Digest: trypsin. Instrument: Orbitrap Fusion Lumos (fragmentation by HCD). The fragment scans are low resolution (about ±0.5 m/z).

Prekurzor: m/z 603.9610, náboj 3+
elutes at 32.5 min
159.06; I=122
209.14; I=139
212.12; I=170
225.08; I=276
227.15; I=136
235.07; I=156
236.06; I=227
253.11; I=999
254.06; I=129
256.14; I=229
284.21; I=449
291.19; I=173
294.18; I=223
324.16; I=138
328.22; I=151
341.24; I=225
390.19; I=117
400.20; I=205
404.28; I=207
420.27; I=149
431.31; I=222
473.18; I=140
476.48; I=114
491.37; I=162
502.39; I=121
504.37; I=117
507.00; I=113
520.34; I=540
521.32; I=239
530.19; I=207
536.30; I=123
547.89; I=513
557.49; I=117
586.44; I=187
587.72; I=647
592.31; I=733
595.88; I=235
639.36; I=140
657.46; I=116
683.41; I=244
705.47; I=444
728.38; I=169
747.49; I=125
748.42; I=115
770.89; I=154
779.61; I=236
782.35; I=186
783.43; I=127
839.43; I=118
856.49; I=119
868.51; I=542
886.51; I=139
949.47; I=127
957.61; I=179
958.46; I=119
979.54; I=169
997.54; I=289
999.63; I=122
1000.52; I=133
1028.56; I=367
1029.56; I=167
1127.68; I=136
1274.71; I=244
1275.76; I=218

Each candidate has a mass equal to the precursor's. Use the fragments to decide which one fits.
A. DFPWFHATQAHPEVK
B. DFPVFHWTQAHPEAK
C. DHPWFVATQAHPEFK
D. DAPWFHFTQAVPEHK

Option C.

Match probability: 99%
Ion assignments: 253.11 = b2, 520.34 = y4, 1028.56 = y9, 225.08 = a2, 1274.71 = y11, 683.41 = b5, 521.32 = y4 13C, 779.61 = y13²⁺, 294.18 = y2, 1275.76 = y11 13C, 782.35 = b6, 957.61 = y8, 212.12 = y3²⁺, 728.38 = y6, 1029.56 = y9 13C, 235.07 = b2-H2O, 639.36 = y5-H2O, 1127.68 = y10, 536.30 = b4, 159.06 = W immonium, 856.49 = y7, 958.46 = y8 13C, 657.46 = y5